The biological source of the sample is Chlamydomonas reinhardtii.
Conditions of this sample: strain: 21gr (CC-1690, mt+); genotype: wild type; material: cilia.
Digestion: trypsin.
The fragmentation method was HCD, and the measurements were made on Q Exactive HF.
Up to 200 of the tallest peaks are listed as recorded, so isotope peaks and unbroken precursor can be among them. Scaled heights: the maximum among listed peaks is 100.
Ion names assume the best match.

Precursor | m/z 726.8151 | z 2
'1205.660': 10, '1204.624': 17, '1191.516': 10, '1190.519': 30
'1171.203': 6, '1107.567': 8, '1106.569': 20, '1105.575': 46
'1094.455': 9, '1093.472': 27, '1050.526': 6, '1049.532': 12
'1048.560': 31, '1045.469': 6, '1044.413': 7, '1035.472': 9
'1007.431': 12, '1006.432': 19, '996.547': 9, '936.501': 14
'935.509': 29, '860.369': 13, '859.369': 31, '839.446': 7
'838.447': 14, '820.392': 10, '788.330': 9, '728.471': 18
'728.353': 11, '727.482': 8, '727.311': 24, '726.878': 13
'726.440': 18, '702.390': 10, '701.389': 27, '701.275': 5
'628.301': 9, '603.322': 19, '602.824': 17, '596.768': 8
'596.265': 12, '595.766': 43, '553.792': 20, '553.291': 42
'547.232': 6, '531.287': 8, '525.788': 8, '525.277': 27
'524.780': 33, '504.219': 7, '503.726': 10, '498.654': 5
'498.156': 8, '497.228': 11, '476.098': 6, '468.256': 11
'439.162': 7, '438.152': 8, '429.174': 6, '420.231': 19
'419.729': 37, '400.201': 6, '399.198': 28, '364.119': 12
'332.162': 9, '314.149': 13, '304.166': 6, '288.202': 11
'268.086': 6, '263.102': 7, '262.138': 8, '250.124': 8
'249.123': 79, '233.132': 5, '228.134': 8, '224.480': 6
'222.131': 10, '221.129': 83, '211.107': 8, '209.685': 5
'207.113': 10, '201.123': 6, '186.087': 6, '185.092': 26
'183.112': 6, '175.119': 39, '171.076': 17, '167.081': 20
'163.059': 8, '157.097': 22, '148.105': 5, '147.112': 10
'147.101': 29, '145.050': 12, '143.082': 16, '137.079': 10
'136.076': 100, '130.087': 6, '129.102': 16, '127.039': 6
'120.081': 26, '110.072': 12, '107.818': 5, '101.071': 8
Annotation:
ion	m/z
y1+ +K	147.112
y2+ +D	262.138
y3+ +H	399.198
y5+ +TQ	628.301
y6+ +C[+57.0215]	788.330
y7+ +A	859.369
y8+ +F	1006.432
y8++	503.726
y9+ +S	1093.472
y9++	547.232
y10+ +P	1190.519
y10++	595.766
b2+ +[+42.0106]-GY	263.102
y1-H2O+	129.102
y1-NH3+	130.087
b4-H2O+	429.174
a3+	332.162
immonium Q	101.071
immonium H	110.072
immonium F	120.081
immonium Y	136.076
immonium Y isotope	137.079
y3+ isotope	400.201
y10++ isotope	596.265
y10++ 2nd isotope	596.768
y7+ isotope	860.369
y8+ isotope	1007.431
y10+ isotope	1191.516
Peptide: [+42.0106]-GYPSFAC[+57.0215]TQHDK (0.99)
Mods: acetylation on the N-terminus and carbamidomethylation on C7; Calculated mass: 1451.6140 Da; Mass error: +1.2 ppm; Share of listed intensity explained: 29%; Bond coverage: 9 of 11; From protein: Uncharacterized protein (CHLRE_08g372350v5, A8JEU9); Species: Chlamydomonas reinhardtii; Neutral mass: 1451.616 Da; Residues whose order the peaks leave open: G1-Y2, T8-Q9